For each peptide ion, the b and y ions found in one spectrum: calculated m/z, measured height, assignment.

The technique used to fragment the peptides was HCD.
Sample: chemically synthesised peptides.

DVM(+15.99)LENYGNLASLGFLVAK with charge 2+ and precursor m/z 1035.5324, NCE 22
147.113 9 y1+
215.103 3 b2+
218.150 59 y2+
317.218 31 y3+
362.138 69 b3+
430.302 27 y4+
475.222 38 b4+
577.371 16 y5+
604.265 49 b5+
634.392 67 y6+
718.308 23 b6+
747.476 21 y7+
834.508 58 y8+
854.967 4 y16++
881.371 67 b7+
905.545 61 y9+
928.485 31 y17++
938.392 8 b8+
1018.630 20 y10+
1052.435 7 b9+
1132.672 18 y11+
1165.519 30 b10+
1189.694 100 y12+
1236.557 24 b11+
1323.589 6 b12+
1352.757 41 y13+
1436.673 10 b13+
1466.800 71 y14+
1595.843 27 y15+
1640.762 7 b15+
1708.927 19 y16+
1753.847 3 b16+
1852.915 10 b17+

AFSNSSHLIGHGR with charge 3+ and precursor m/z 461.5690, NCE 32
175.119 4 y1+
219.113 17 b2+
232.140 7 y2+
306.145 2 b3+
369.199 7 y3+
395.228 17 y7++
426.221 43 y4+
438.744 9 y8++
482.260 14 y9++
539.305 52 y5+
582.797 100 y11++
652.389 32 y6+
656.331 13 y12++
789.448 15 y7+
876.480 7 y8+
963.512 8 y9+

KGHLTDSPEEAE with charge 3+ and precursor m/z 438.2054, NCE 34
148.060 100 y1+
186.124 1 b2+
219.098 27 y2+
323.183 5 b3+
326.674 2 b6++
370.190 17 b7++
418.717 28 b8++
436.267 8 b4+
483.238 22 b9++
537.314 3 b5+
547.759 8 b10++
652.341 5 b6+
739.373 20 b7+
965.469 11 b9+
1094.511 2 b10+

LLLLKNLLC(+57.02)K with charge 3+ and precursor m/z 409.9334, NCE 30
147.113 27 y1+
227.175 100 b2+
307.143 68 y2+
340.259 16 b3+
388.228 12 y6++
420.228 46 y3+
444.770 28 y7++
501.312 17 y8++
533.312 66 y4+
695.481 6 b6+
775.449 70 y6+
888.534 48 y7+
1001.618 5 y8+

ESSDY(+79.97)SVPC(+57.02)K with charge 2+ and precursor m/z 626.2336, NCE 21
147.113 3 y1+
217.082 3 b2+
307.143 3 y2+
404.196 100 y3+
419.141 1 b4+
474.680 5 y7++
503.265 4 y4+
518.196 17 y8++
561.712 4 y9++
590.297 9 y5+
662.171 2 b5+
833.326 5 y6+
848.271 7 b7+
948.353 4 y7+
1035.385 7 y8+

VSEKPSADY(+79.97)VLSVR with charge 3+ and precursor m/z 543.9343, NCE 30
175.119 10 y1+
187.108 13 b2+
237.655 2 y4++
274.187 6 y2+
361.219 39 y3+
466.218 2 y7++
474.303 52 y4+
501.736 2 y8++
529.216 8 b9++
573.372 18 y5+
593.779 55 y10++
657.826 29 y11++
699.367 5 b7+
722.348 7 y12++
765.864 100 y13++
814.394 10 b8+
816.402 16 y6+
931.428 11 y7+
1002.466 7 y8+
1057.424 17 b9+
1089.498 11 y9+
1156.492 6 b10+
1186.550 70 y10+

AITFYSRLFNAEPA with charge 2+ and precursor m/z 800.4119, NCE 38
185.128 11 b2+
187.108 100 y2+
286.176 6 b3+
433.245 1 b4+
596.308 1 b5+
839.441 6 b7+
952.525 2 b8+
1004.516 2 y9+
1099.594 2 b9+
1167.579 3 y10+
1213.636 5 b10+
1284.674 3 b11+
1314.648 2 y11+
1413.716 12 b12+
1415.695 3 y12+

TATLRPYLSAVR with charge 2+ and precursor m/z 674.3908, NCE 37
173.092 23 b2+
175.119 76 y1+
274.140 14 b3+
274.187 5 y2+
403.232 5 y7++
432.257 5 y4+
458.766 2 b8++
481.283 3 y8++
502.282 2 b9++
537.825 6 y9++
543.325 16 b5+
545.341 5 y5+
588.348 2 y10++
623.867 2 y11++
708.404 4 y6+
803.441 5 b7+
805.457 100 y7+
916.525 8 b8+
1003.557 8 b9+
1074.594 18 b10+
1173.663 10 b11+

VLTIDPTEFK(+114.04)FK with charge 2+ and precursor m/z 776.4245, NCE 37
147.113 7 y1+
213.160 64 b2+
294.181 11 y2+
314.207 33 b3+
505.769 14 y7++
536.319 40 y3+
683.388 30 y4+
812.430 16 y5+
913.478 18 y6+
1010.531 100 y7+
1125.557 30 y8+
1238.642 6 y9+
1339.689 7 y10+

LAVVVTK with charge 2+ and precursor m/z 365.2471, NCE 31
147.113 27 y1+
185.128 65 b2+
248.160 100 y2+
284.197 6 b3+
347.229 78 y3+
383.265 1 b4+
446.297 52 y4+
545.366 92 y5+
616.403 96 y6+

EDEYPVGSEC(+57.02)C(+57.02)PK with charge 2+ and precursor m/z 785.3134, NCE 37
147.113 5 y1+
244.166 35 y2+
245.077 59 b2+
374.119 43 b3+
404.196 28 y3+
517.226 12 y9++
564.227 29 y4+
598.757 2 y10++
693.269 10 y5+
780.302 16 y6+
837.323 90 y7+
936.391 32 y8+
1033.444 100 y9+
1196.507 6 y10+

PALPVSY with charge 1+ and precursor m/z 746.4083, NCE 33
169.097 68 b2+
182.081 5 y1+
269.113 39 y2+
282.181 45 b3+
368.182 7 y3+
379.234 24 b4+
465.234 100 y4+
478.302 10 b5+
565.334 6 b6+
578.318 13 y5+

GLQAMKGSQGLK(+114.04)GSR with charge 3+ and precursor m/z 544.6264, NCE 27
171.113 25 b2+
175.119 3 y1+
262.151 2 y2+
281.159 4 y4++
299.171 13 b3+
319.172 17 y3+
337.701 4 y5++
366.212 6 y6++
370.208 4 b4+
479.742 2 b10++
501.249 3 b5+
502.268 6 y9++
536.284 2 b11++
561.310 21 y4+
566.315 13 y10++
631.835 33 y11++
657.353 3 b12++
667.354 100 y12++
674.394 6 y5+
731.383 76 y13++
773.397 5 b8+
958.477 6 b10+
1003.528 5 y9+
1071.562 2 b11+